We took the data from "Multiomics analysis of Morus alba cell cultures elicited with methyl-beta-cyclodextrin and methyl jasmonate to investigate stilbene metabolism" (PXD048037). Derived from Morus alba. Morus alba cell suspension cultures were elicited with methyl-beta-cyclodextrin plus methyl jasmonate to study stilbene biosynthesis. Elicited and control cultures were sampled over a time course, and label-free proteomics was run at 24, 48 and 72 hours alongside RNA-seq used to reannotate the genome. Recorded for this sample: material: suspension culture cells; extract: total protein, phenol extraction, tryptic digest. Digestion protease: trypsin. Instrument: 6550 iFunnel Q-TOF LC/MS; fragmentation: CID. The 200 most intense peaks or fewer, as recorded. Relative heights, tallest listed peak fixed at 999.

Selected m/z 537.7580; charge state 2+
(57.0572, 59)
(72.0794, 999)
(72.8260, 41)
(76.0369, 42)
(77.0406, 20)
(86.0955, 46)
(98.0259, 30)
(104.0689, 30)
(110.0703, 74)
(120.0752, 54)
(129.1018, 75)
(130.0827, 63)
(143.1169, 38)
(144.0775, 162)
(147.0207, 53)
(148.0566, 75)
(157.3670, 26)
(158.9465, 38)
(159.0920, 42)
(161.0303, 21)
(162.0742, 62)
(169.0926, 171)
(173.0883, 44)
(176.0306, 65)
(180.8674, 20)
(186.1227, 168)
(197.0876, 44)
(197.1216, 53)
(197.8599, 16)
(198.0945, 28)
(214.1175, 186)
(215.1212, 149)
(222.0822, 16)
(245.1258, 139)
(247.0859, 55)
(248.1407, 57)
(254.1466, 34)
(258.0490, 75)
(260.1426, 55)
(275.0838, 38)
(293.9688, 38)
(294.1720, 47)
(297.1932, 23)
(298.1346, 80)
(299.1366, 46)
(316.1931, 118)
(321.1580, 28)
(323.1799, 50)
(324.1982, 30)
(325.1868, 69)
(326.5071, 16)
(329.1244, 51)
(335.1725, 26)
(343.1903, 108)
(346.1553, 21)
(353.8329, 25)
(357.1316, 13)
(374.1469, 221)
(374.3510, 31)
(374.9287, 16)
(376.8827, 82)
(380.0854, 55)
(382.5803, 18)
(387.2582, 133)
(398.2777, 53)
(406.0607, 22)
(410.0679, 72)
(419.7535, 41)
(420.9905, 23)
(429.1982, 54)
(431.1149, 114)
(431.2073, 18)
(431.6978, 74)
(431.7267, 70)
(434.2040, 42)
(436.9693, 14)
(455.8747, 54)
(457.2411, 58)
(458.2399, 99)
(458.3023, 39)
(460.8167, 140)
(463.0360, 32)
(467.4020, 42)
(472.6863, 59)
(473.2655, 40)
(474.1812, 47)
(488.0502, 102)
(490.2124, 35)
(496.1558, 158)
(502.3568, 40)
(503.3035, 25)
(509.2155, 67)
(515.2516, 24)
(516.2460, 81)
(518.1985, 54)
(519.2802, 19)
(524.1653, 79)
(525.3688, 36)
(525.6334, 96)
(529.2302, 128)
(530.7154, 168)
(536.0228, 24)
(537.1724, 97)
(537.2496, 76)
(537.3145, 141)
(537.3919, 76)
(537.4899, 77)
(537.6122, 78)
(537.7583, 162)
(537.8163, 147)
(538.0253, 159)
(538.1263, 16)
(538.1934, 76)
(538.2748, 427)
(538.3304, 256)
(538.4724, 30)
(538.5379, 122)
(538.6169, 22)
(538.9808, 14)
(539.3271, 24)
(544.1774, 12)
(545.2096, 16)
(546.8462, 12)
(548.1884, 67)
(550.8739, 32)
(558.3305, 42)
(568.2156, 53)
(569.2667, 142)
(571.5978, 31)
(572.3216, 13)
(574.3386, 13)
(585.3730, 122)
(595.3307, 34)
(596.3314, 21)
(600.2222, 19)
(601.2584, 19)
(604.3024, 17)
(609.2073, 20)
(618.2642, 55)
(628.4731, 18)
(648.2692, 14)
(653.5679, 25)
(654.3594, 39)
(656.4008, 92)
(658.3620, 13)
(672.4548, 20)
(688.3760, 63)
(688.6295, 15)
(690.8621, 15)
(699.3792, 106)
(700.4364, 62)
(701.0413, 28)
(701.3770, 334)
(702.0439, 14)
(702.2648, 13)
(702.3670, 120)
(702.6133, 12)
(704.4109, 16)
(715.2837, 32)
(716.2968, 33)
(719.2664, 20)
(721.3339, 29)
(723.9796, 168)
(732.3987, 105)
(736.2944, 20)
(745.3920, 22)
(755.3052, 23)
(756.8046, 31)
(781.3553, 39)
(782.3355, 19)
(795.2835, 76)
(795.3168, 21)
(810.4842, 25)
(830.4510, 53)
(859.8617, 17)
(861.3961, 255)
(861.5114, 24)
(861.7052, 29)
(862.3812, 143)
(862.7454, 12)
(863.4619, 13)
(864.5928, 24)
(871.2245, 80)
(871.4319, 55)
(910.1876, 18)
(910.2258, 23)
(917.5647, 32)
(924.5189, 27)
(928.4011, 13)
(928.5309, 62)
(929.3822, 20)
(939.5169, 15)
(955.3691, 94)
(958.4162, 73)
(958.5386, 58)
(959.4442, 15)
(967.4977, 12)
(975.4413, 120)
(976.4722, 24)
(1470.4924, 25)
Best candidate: VNC[Carbamidomethyl]PFYFK
ID confidence: very likely
Modifications: carbamidomethylation on C3; Theoretical neutral mass: 1073.5004 Da; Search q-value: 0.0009; Precursor neutral mass: 1073.501 Da; Residues whose order the peaks leave open: Y6-F7
Fragment assignments:
457.24	y3
604.30	y4
701.38	y5
861.40	y6
431.21	y6++
975.44	y7
214.12	b2
374.15	b3
618.26	b5
928.40	b7
129.10	y1-H2O
958.42	y7-NH3
197.09	b2-NH3
186.12	a2
346.16	a3
537.76	precursor++
568.22	internal C[Carbamidomethyl]PFY
72.08	imm V